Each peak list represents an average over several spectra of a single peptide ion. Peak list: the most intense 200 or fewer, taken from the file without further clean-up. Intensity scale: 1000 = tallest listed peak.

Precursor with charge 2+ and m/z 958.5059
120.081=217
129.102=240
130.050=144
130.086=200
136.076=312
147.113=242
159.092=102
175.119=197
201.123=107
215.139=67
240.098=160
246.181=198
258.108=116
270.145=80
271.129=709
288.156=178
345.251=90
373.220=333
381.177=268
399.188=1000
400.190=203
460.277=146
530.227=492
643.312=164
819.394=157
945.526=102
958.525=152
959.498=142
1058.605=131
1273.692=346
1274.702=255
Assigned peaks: 147.11 (y1), 246.18 (y2), 345.25 (y3), 460.28 (y4), 945.53 (y8), 1058.61 (y9), 1273.69 (y11), 271.13 (b2), 399.19 (b3), 530.23 (b4), 643.31 (b5), 129.10 (y1-H2O), 130.09 (y1-NH3), 381.18 (b3-H2O), 201.12 (IS internal), 240.10 (EQ-H2O internal), 258.11 (EQ internal), 400.19 (b3 isotope), 1274.70 (y11 isotope)
Call: (+27.99)-LEQMISQIDKLEDVVK (confidence 99%)
Mods: formylation on the N-terminus; Formula: C83H142N20O29S; Backbone bonds with an ion: 10 of 15; Protein match: Acetolactate synthase isozyme 1 small subunit (ilvN, P0ADF8); Position in protein: 62-77; Organism: Escherichia coli

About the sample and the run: Sample species: Escherichia coli. Fragmentation = HCD.